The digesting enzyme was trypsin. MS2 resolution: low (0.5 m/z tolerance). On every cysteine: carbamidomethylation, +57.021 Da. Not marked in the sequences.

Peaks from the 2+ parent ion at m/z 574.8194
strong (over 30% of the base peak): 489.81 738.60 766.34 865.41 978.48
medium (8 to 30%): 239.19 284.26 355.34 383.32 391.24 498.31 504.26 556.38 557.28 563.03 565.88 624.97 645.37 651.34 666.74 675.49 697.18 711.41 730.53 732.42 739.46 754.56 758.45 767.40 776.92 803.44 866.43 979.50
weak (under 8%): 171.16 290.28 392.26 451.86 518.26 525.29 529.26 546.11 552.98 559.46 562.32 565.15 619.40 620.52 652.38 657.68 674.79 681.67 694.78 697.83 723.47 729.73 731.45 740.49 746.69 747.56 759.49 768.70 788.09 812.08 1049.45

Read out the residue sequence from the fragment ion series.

The precursor at m/z 574.8194 with charge 2+ has a neutral mass of 1147.624 Da.

y series read C-terminus first; origin at water plus a proton (19.018):
y2 290.28: +271.26 = a gap consistent with D + R
y3 391.24: +100.96 = T
y4 504.26: +113.02 = L/I
y5 651.34: +147.08 = F
y6 766.34: +115.00 = D
y7 865.41: +99.07 = V
y8 978.48: +113.07 = L/I
Mass difference, last y ion to MH+: 170.15 = a gap consistent with A + V, or G + L/I

The b series is read from the N-terminus and starts from a proton (1.007):
b2 171.16: +170.15 = a gap consistent with A + V, or G + L/I
b3 284.26: +113.10 = L/I
b4 383.32: +99.06 = V
b5 498.31: +114.99 = D
b6 645.37: +147.06 = F
b7 758.45: +113.08 = L/I
MH+ less water exceeds the last b ion by 372.17, corresponding to a gap consistent with W + W

The steps fix [170.15 Da]LVDFLT[271.26 Da], where a mass stands for residues that they leave open. Mass does not tell L from I, so L stands for either.

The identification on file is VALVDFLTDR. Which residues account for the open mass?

The gap of 170.15 is VA, calculated 170.106.
The gap of 271.26 is DR, calculated 271.128.
The peptide's calculated mass is 1147.624 Da.

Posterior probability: 99%
Fragment ions: 171.16 -> b_2 | 284.26 -> b_3 | 290.28 -> y_2 | 355.34 -> a_4 | 383.32 -> b_4 | 391.24 -> y_3 | 392.26 -> y_3 M+1 | 489.81 -> y_8++ | 498.31 -> b_5 | 504.26 -> y_4 | 525.29 -> y_9++ | 565.88 -> precursor-H2O++ | 645.37 -> b_6 | 651.34 -> y_5 | 652.38 -> y_5 M+1 | 758.45 -> b_7 | 759.49 -> b_7 M+1 | 766.34 -> y_6 | 767.40 -> y_6 M+1 | 865.41 -> y_7 | 866.43 -> y_7 M+1 | 978.48 -> y_8 | 979.50 -> y_8 M+1